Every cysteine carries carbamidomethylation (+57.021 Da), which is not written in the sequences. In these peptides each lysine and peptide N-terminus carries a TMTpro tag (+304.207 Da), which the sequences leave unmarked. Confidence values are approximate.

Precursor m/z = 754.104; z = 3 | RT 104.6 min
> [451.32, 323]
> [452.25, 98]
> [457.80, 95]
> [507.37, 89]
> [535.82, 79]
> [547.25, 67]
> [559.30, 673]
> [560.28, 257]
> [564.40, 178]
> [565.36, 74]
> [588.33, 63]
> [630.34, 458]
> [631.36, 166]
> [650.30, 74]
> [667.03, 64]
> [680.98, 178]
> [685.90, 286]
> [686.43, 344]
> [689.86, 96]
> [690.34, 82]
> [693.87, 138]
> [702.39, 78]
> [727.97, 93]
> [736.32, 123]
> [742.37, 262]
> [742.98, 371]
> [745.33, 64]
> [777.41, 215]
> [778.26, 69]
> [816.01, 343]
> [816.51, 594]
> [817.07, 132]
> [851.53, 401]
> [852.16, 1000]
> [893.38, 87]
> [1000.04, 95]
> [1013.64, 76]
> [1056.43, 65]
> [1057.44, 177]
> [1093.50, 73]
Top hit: LLAAVAAVGGGDALFAPSVTR
Posterior probability: 90%
Molecular formula: C96[13C]7H171N25[15N]2O29; Share of listed intensity explained: 44%; Cleavages seen: 8 of 20; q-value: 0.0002; Source protein: DNA-binding response regulator, LuxR family (KY5_4910, A0A291QEE1)
Explained peaks:
ion	m/z
b8²⁺	507.37
y5	559.30
y5 M+1	560.28
b10²⁺	564.40
y6	630.34
y6 M+1	631.36
b12²⁺	650.30
b13²⁺	685.90
b14²⁺	742.37
y16²⁺	745.33
y7	777.41
y7 M+1	778.26
b15²⁺	816.01
b16²⁺	851.53
b8	1013.64

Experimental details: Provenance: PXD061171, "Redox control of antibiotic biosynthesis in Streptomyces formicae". The sample was sourced from Streptomyces formicae. Sample details: material: whole-cell biomass; medium: SFM agar; time: 5 days growth. Proteolysis: trypsin. Spectra were recorded on Orbitrap Eclipse using CID fragmentation. MS2 resolution: low (0.5 m/z tolerance).